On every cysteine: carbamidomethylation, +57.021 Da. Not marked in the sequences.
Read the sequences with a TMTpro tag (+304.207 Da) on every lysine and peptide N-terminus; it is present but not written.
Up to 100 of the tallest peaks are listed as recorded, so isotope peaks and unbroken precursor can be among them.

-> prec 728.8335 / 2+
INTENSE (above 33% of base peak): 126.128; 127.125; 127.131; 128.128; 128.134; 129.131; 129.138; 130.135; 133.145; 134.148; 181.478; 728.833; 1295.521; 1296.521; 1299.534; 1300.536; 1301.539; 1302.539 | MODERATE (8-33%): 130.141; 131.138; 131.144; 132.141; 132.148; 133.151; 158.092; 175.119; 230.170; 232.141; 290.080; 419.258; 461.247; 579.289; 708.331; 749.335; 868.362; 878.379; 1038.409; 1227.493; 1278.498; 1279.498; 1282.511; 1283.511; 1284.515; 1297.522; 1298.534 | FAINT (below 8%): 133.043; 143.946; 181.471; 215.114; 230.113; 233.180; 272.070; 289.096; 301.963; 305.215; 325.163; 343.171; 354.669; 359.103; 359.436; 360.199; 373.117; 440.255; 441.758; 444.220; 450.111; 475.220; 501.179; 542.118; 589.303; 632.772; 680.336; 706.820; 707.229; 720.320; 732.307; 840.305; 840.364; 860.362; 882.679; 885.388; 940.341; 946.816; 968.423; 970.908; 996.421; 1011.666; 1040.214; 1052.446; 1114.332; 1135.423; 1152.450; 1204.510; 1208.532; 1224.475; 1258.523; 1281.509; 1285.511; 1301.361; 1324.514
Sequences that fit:
1) NCECQTQGR (near certain)
Modified residues: only the fixed ones | Chemical formula: C49[13C]7H94N18[15N]2O21S2 | Calculated mass: 1455.6519 Da | Explained intensity: 55% | Neutral mass: 1455.652 Da | Residues whose order the peaks leave open: none
Explained peaks:
reporter ion: 126.128
reporter ion: 127.125
reporter ion: 127.131
reporter ion: 128.128
reporter ion: 128.134
reporter ion: 129.131
reporter ion: 129.138
reporter ion: 130.135
reporter ion: 130.141
reporter ion: 131.138
reporter ion: 131.144
reporter ion: 132.141
reporter ion: 132.148
imm. C(cam): 133.043
reporter ion: 133.145
reporter ion: 133.151
reporter ion: 134.148
y1-NH3: 158.092
y1: 175.119
y2-NH3: 215.114
y2: 232.141
tag ion: 305.215
y3-NH3: 343.171
y3: 360.199
b1: 419.258
y4-NH3: 444.220
internal-CEC: 450.111
y4: 461.247
b2: 579.289
y5: 589.303
a3: 680.336
b3: 708.331
p-NH3++: 720.320
p++: 728.833
y6-NH3: 732.307
y6: 749.335
a4: 840.364
y7-H2O: 860.362
b4: 868.362
y7: 878.379
a5: 968.423
b5: 996.421
y8: 1038.409

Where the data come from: Species in the dataset: Homo sapiens and Mus musculus. Proteins were cut into peptides with trypsin. Peptides were fragmented with HCD and the spectra were recorded on Orbitrap Eclipse.